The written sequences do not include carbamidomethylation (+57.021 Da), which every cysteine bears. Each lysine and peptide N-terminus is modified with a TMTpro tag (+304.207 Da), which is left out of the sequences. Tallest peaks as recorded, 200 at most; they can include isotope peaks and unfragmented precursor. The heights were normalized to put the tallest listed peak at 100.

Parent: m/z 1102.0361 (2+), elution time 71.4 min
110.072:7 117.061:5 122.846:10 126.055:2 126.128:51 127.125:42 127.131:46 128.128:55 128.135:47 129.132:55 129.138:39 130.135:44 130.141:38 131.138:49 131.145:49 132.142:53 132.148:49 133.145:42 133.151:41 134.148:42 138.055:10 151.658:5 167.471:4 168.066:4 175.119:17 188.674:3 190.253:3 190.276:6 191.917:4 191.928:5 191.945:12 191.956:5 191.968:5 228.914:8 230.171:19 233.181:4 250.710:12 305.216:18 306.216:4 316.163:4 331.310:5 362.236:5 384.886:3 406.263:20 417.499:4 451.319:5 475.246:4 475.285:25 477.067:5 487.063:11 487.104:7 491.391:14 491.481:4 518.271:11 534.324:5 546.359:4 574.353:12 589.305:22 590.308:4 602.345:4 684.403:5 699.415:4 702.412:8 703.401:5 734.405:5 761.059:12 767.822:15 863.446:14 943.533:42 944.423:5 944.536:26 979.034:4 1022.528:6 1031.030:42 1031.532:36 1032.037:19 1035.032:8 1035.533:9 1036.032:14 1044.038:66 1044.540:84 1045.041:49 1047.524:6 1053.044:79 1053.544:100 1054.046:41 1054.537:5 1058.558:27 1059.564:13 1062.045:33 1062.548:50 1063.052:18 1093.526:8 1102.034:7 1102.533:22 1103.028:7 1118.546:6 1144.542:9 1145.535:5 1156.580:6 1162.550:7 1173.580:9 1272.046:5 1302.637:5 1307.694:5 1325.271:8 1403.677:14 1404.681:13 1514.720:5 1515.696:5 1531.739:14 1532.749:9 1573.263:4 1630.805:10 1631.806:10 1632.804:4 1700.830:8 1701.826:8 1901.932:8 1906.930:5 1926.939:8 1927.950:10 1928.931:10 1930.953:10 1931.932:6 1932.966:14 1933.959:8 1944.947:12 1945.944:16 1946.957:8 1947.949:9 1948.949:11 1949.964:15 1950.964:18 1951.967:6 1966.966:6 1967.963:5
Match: TS(ph)VQTEDDQLIAGQSAR
Assignment confidence: 98%
Also possible: none close
Chemical formula: C81[13C]7H149N24[15N]2O37P
Error: +3.9 ppm
Intensity explained: 57%
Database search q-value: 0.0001
Precursor neutral mass: 2202.058 Da
Order not fixed by the main ion series: Q9-I11, G13-A16
Identified fragments: reporter (126.128); reporter (127.125); reporter (127.131); reporter (128.128); reporter (128.135); reporter (129.132); reporter (129.138); reporter (130.135); reporter (130.141); reporter (131.138); reporter (131.145); reporter (132.142); reporter (132.148); reporter (133.145); reporter (133.151); reporter (134.148); y1 (175.119); cleaved tag (305.216); cleaved tag isotope (306.216); y3-NH3 (316.163); b1 (406.263); b2-H3PO4 (475.285); y5 (518.271); b3-H3PO4 (574.353); y6 (589.305); y6 isotope (590.308); b4-H3PO4 (702.412); y9 (943.533); y9 isotope (944.536); b7-H3PO4 (1047.524); precursor-H3PO4²⁺ (1053.044); precursor-H3PO4²⁺ isotope (1053.544); precursor-H3PO4²⁺ 2nd isotope (1054.046); y10 (1058.558); y10 isotope (1059.564); precursor-NH3²⁺ (1093.526); precursor²⁺ (1102.034); b8-H3PO4 (1162.550); y11 (1173.580); y12 (1302.637); y13 (1403.677); y13 isotope (1404.681); y14-NH3 (1514.720); y14 (1531.739); y14 isotope (1532.749); y15 (1630.805); y15 isotope (1631.806); y15 2nd isotope (1632.804); b16-H3PO4 (1930.953)

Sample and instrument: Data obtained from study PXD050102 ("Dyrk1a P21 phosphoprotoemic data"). Biological source: Mus musculus. Conditions of this sample: material: whole brain; time: postnatal day 21; extract: phosphopeptide immunoaffinity enrichment. Protease: trypsin. Fragmentation: HCD; instrument: Orbitrap Fusion.